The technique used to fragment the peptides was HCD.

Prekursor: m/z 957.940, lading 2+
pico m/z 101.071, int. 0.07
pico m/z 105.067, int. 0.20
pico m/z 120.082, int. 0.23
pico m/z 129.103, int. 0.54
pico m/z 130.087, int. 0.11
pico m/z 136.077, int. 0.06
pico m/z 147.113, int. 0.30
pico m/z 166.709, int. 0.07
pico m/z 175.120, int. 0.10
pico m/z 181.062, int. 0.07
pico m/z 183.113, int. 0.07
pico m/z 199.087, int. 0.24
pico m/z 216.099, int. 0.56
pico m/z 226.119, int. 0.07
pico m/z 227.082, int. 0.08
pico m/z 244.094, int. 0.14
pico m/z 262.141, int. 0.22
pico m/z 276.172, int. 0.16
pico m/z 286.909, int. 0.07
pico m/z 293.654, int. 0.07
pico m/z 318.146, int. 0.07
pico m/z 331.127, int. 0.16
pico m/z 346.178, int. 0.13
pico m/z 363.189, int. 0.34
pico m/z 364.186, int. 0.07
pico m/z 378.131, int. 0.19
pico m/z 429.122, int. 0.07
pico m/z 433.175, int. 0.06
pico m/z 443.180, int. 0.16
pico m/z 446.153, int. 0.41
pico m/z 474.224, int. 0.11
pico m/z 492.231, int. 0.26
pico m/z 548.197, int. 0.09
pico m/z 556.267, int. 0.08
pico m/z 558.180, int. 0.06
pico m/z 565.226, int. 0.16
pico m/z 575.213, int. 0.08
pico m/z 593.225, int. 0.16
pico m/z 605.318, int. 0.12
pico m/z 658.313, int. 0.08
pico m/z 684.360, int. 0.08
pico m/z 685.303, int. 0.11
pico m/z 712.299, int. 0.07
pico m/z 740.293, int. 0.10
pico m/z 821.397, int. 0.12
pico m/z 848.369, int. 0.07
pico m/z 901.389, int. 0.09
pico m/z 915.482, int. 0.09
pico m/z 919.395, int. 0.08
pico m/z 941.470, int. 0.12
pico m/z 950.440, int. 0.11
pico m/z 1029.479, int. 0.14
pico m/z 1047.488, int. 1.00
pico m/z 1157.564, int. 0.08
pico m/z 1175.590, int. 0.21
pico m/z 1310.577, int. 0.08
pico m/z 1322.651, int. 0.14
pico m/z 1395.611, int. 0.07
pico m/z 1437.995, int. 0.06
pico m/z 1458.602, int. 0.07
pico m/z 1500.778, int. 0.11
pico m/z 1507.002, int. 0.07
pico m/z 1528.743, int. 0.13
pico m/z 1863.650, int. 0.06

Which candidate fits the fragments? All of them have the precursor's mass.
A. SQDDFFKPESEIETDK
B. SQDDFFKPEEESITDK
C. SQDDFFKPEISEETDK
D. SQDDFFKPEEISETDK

A, that is, SQDDFFKPESEIETDK.

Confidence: confident, 99%
Ion assignments:
mz,ion
147.113,y1
262.141,y2
363.189,y3
492.231,y4
605.318,y5
821.397,y7
950.440,y8
1047.488,y9
1175.590,y10
1322.651,y11
216.099,b2
331.127,b3
446.153,b4
593.225,b5
740.293,b6
1310.577,b11
129.103,y1-H2O
130.087,y1-NH3
474.224,y4-H2O
1029.479,y9-H2O
1157.564,y10-H2O
429.122,b4-NH3
575.213,b5-H2O
565.226,a5
712.299,a6
244.094,internal-QD
276.172,internal-FK
378.131,internal-DDF
443.180,internal-PESE
556.267,internal-PESEI
685.303,internal-PESEIE
101.071,imm. Q
120.082,imm. F